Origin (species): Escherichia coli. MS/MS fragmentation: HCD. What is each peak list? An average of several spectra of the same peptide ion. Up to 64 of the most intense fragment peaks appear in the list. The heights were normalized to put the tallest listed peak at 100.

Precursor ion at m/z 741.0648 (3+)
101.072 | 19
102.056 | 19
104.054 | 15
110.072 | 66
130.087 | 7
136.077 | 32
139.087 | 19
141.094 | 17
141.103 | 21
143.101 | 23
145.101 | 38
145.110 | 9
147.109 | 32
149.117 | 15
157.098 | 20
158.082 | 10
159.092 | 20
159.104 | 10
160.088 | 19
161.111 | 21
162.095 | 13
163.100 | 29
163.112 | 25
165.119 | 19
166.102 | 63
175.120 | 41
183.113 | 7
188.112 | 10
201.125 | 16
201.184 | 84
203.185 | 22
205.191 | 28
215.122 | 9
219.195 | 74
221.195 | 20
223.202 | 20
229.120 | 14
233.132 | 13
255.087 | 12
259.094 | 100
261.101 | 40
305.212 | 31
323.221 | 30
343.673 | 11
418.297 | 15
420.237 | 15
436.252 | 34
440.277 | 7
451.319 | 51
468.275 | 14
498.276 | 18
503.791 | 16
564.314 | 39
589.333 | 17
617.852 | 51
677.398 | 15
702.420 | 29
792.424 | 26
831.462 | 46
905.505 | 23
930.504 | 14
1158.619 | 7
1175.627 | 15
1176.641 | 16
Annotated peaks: 175.120 y1 +R, 589.333 y5, 702.420 y6 +I, 831.462 y7 +E, 1158.619 y10 +NNV, 436.252 b1 +[iTRAQ8plex]-M, 564.314 b2 +Q, 677.398 b3 +L, 792.424 b4 +N[Deamidated], 905.505 b5 +I, 101.072 imm(Q), 102.056 imm(E), 104.054 imm(M), 305.212 cleaved tag
Interpretation: [iTRAQ8plex]-MQLN[Deamidated]ITGNNVEITEALR
Certainty: confident, 99%
Theoretical neutral mass: 2220.1727 Da
Intensity explained: 22%
Cleavages seen: 10 of 16
From protein: Ribosome hibernation promoting factor (hpf, P0AFX0)
Protein positions: 1-17
Order taken from the database: T6-G7, N8-V10, T13-L16